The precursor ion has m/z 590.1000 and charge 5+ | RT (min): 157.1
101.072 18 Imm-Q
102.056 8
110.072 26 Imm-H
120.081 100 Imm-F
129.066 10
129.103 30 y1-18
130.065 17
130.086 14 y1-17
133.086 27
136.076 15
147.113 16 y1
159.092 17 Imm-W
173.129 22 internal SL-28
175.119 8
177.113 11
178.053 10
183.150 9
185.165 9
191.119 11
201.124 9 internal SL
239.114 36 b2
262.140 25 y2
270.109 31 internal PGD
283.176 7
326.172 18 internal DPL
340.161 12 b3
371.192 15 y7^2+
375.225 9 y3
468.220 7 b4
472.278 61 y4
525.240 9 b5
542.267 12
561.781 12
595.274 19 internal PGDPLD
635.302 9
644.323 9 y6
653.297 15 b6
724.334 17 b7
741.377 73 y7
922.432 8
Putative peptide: THTQGQAFSLSVFHHWQIVPGDPLDK via the M+1 peak
Match confidence: 90%
Modified residues: none
Formula: C135H197N37O38
Bonds covered: 12 of 25
Source protein: 116 kDa U5 small nuclear ribonucleoprotein component (EFTUD2, Q15029)
Residues the ladder does not order: T1-H2, F8-V19, G21-D22

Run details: In terms of species, the sample is from Homo sapiens. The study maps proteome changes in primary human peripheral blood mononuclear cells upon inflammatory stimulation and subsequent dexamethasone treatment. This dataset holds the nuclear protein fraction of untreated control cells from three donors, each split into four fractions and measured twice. Sample details: material: peripheral blood mononuclear cells; treatment: untreated control; extract: nuclear proteins; method: Q Exactive LC-MS/MS. Peptides were generated by digestion with trypsin. The technique used to fragment the peptides was HCD.